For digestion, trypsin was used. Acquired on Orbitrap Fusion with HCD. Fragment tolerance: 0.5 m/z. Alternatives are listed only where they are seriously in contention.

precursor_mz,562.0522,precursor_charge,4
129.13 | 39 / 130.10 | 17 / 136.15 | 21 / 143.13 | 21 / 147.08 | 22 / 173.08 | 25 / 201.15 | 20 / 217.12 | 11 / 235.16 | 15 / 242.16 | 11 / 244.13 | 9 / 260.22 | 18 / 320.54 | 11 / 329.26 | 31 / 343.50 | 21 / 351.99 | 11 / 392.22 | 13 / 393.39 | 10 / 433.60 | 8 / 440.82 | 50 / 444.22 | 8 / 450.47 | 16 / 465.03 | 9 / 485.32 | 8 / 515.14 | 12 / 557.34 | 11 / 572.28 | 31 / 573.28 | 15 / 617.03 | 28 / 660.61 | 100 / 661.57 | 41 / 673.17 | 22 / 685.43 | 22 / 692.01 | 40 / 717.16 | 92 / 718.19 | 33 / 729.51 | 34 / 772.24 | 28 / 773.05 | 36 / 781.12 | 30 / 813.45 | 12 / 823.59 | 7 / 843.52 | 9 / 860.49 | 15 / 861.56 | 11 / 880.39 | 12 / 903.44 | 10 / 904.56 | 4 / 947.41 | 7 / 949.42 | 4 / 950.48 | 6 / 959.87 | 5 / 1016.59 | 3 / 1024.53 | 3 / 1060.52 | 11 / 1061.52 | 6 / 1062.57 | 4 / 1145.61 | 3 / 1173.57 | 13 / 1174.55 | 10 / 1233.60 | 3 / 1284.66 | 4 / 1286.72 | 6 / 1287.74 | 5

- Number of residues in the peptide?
  Peptide length = 19 residues.

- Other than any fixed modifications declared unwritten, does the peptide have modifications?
  The answer is no.

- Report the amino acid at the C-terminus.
  Lysine [K].

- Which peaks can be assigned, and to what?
  * 147.08 = y1
* 260.22 = y2
* 450.47 = y7^2+
* 617.03 = y10^2+
* 660.61 = y11^2+
* 440.82 = y11^3+
* 717.16 = y12^2+
* 781.12 = y13^2+
* 201.15 = b2
* 329.26 = b3
* 444.22 = b4
* 572.28 = b5
* 685.43 = b6
* 343.50 = b6^2+
* 813.45 = b7
* 129.13 = y1-18
* 242.16 = y2-18
* 485.32 = y4-17
* 173.08 = a2
* 515.14 = y8^2+ or y13-18^3+
* 573.28 = b5 isotope

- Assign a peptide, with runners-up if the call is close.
  AEKDQLQLSCTELRQELLK (99%)

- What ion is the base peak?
  Peak at m/z 660.61, assigned y11^2+: the last 11 residues (SCTELRQELLK), charge 2+.

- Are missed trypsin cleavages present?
  n = 2; after K3 and R14.